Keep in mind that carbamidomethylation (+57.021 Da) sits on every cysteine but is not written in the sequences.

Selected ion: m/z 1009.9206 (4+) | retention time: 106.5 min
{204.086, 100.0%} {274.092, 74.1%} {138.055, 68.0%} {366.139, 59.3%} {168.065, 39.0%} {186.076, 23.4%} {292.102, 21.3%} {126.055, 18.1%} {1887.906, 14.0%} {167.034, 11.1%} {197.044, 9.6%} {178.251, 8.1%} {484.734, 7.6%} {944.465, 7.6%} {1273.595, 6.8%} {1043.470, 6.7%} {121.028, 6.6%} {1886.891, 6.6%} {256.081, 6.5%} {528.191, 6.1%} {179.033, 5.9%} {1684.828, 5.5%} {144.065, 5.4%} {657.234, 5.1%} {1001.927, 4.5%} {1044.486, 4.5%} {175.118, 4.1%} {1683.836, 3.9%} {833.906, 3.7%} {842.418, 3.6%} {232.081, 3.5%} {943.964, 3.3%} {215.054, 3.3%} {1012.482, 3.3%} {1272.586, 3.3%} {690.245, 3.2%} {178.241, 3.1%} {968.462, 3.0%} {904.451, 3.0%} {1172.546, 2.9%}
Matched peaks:
175.118: y1 +R
1043.470: y8
1272.586: y10 +TQ
968.462: y7-H2O
484.734: y7-H2O^2
138.055: ox HexNAc fragment
144.065: ox HexNAc fragment
168.065: ox HexNAc-2H2O
186.076: ox HexNAc-H2O
204.086: ox HexNAc
366.139: ox HexHexNAc
528.191: ox Hex2HexNAc
842.418: Y0^2
943.964: Y1^2
1683.836: Y0
1886.891: Y1
1684.828: Y0+i
1887.906: Y1+i
Proposed peptide: LANLTQGEDQYYLR carrying about 2353 Da of N-glycan of unsettled composition [probable, 90%]

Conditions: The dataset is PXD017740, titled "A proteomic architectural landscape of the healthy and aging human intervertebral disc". The specimen is from Homo sapiens. Spatial proteomics of human lumbar intervertebral discs from a young and an aged cadaver, sampling 11 locations (outer and inner annulus fibrosus, nucleus pulposus and transition zone) across three disc levels to build a reference proteome and describe age-related changes. Proteins were subjected to digestion with trypsin. Spectra were acquired by HCD fragmentation; the instrument was Orbitrap Fusion Lumos.